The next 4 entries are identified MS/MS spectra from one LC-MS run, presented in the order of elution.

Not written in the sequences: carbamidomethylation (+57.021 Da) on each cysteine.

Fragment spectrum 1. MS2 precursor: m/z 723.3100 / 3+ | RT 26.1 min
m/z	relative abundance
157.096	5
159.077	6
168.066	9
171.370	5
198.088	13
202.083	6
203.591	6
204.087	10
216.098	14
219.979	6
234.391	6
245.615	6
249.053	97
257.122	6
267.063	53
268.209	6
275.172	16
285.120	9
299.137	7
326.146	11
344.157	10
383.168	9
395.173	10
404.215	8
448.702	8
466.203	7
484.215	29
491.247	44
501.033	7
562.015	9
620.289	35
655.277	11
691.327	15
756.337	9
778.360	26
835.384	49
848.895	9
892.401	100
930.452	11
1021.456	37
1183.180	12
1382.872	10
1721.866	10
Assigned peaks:
275.172 → y3 +GAK
404.215 → y4 +E
491.247 → y5 +S
620.289 → y6 +E
691.327 → y7 +A
778.360 → y8 +S
835.384 → y9 +G
892.401 → y10 +G
216.098 → b3 +AGS
344.157 → b5 +GA
198.088 → b3-H2O
326.146 → b5-H2O
383.168 → b6-H2O
484.215 → b7-H2O
655.277 → b10-H2O
159.077 → internal-GT
202.083 → internal-GSG
Ranked matches:
#1 AGSGAGTGGGTASGGTEGGSAESEGAK: good, 90%
Precursor mass error: -8.3 ppm; Matched intensity: 52%; Residues the ladder does not order: A1-S3, G4-A5, G6-E17, G25-K27

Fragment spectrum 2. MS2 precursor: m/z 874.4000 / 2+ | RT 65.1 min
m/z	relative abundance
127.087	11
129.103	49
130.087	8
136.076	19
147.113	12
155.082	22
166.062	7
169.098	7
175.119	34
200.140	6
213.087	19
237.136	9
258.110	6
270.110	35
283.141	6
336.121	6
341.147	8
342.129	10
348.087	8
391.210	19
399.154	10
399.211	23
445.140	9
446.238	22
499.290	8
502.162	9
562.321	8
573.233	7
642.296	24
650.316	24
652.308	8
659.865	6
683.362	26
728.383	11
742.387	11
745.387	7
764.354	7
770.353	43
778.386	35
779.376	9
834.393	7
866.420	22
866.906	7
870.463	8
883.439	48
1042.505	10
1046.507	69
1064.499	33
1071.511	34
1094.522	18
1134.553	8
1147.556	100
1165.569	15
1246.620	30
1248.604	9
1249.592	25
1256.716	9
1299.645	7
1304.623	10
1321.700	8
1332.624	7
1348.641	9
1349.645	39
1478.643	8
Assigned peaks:
175.119 → y1 +R
399.211 → y3 +HS
642.296 → y5 +NE
770.353 → y6 +Q
883.439 → y7 +I
1046.507 → y8 +Y
1147.556 → y9 +T
1246.620 → y10 +V
213.087 → b2 +PD
342.129 → b3 +E
502.162 → b4 +C
866.420 → y7-NH3
136.076 → immonium Y
Ranked matches:
#1 PDECVTYIQNEHSR: good, 90%
Precursor mass error: +12.8 ppm; Matched intensity: 39%; Residues the ladder does not order: P1-D2, N10-E11, H12-S13

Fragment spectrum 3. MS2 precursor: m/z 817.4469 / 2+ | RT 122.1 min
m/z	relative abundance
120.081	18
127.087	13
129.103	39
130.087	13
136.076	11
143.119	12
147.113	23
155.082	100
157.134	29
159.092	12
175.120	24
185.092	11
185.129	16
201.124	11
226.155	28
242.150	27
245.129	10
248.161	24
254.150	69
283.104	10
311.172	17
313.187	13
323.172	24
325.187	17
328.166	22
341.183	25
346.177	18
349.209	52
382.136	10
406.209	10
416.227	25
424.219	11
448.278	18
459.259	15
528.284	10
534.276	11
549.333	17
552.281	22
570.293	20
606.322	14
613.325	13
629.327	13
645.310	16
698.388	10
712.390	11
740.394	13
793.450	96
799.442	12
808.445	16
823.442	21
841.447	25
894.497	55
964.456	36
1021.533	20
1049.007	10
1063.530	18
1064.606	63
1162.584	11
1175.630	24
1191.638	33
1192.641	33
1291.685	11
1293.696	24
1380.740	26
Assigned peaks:
147.113 → y1 +K
248.161 → y2 +T
349.209 → y3 +T
448.278 → y4 +V
549.333 → y5 +T
793.450 → y7 +PF
894.497 → y8 +T
1064.606 → y10 +GL
1293.696 → y12 +TQ
1380.740 → y13 +S
155.082 → b2 +PG
254.150 → b3 +V
341.183 → b4 +S
570.293 → b6 +TQ
740.394 → b8 +GL
841.447 → b9 +T
129.103 → y1-H2O
130.087 → y1-NH3
1175.630 → y11-NH3
323.172 → b4-H2O
424.219 → b5-H2O
552.281 → b6-H2O
823.442 → b9-H2O
127.087 → a2
226.155 → a3
313.187 → a4
808.445 → prec-H2O(2+)
201.124 → internal-TV
245.129 → internal-PF
328.166 → internal-TPF-H2O
346.177 → internal-TPF
459.259 → internal-LTPF
120.081 → immonium F
Ranked matches:
#1 PGVSTQGLTPFTVTTK: firm, 99%
Precursor mass error: +4.3 ppm; Matched intensity: 65%; Residues the ladder does not order: P1-G2, T5-Q6, G7-L8, P10-F11

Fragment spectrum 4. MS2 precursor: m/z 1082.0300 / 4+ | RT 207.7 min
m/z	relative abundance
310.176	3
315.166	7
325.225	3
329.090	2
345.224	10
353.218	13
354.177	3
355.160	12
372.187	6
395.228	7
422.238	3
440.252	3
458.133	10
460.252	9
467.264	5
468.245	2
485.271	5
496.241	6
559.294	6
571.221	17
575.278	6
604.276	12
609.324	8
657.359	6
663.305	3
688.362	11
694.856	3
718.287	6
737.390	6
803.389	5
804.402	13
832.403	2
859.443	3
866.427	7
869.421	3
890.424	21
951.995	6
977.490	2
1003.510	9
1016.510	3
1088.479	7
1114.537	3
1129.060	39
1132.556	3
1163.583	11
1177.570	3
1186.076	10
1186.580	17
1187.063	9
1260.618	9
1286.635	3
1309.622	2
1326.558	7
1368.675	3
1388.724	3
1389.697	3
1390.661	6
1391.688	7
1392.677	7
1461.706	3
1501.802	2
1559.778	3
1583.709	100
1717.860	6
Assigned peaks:
345.224 → y3 +AVR
460.252 → y4 +D
575.278 → y5 +D
688.362 → y6 +I
803.389 → y7 +D
890.424 → y8 +S
1003.510 → y9 +I
1260.618 → y11 +EQ
1388.724 → y12 +K
694.856 → y12(2+)
1501.802 → y13 +L
951.995 → y16(2+) +WSQ
1129.060 → y19(2+) +PEQ
1186.076 → y20(2+) +N
1114.537 → y10-NH3
1177.570 → y20-NH3(2+)
869.421 → b15-NH3(2+)
315.166 → internal-SLN
355.160 → internal-PEQ
1186.580 → y20(2+)+i
Ranked matches:
#1 (+42.01)-WMDPEGEMKPGRKGISLNPEQWSQLKEQISDIDDAVR: good, 90%
Precursor mass error: +0.4 ppm; Matched intensity: 35%; Residues the ladder does not order: W1-L17, P19-Q21, W22-Q24, E27-Q28, A35-R37

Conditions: Sample species: Homo sapiens. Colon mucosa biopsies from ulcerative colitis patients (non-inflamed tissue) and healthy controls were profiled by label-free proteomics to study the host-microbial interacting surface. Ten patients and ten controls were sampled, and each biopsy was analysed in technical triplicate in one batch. Sample conditions: material: colon mucosa biopsy (sigmoid); clinical group: healthy control; method: nanoLC C18, Q Exactive Plus, positive DDA, label-free. Fragmentation | HCD.